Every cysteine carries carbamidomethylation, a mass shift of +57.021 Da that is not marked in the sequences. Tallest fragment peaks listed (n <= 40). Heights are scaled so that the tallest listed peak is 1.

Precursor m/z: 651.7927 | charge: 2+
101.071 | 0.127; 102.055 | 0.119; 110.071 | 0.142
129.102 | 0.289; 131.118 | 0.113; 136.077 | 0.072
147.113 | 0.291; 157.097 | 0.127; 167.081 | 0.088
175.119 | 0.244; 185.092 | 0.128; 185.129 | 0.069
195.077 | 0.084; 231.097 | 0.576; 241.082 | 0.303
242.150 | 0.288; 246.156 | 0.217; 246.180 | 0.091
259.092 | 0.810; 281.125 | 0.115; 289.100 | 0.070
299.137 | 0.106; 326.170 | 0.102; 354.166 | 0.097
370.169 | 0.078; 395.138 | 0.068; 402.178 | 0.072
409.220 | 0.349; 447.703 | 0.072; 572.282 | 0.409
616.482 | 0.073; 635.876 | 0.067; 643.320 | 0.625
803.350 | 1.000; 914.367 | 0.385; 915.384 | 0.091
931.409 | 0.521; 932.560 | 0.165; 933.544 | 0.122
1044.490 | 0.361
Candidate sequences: {"EEIQCAYYAR": "99%"}
Formula: C56H83N15O19S | Calculated monoisotopic mass: 1301.5710 Da | Mass error: -0.1 ppm | Explained intensity: 69% | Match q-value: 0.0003 | Organism: Helicobacter pylori | Measured neutral mass: 1301.571 Da
Peak annotations: 803.35 -> y6 | 259.09 -> b2 | 643.32 -> y5 | 231.10 -> a2 | 931.41 -> y7 | 572.28 -> y4 | 1044.49 -> y8 | 409.22 -> y3 | 241.08 -> b2-H2O | 242.15 -> internal IQ | 175.12 -> y1 | 246.16 -> y2 | 101.07 -> imm. Q | 102.06 -> a1 | 354.17 -> b3-H2O | 136.08 -> imm. Y | 402.18 -> y6++ | 395.14 -> internal CAY

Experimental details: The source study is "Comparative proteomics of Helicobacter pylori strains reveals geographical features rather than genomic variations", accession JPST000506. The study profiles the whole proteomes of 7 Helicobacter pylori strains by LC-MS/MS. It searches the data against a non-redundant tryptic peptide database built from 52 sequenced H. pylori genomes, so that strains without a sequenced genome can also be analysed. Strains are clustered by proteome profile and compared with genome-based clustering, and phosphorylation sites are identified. The sample: organism: Helicobacter pylori. The protease here was trypsin.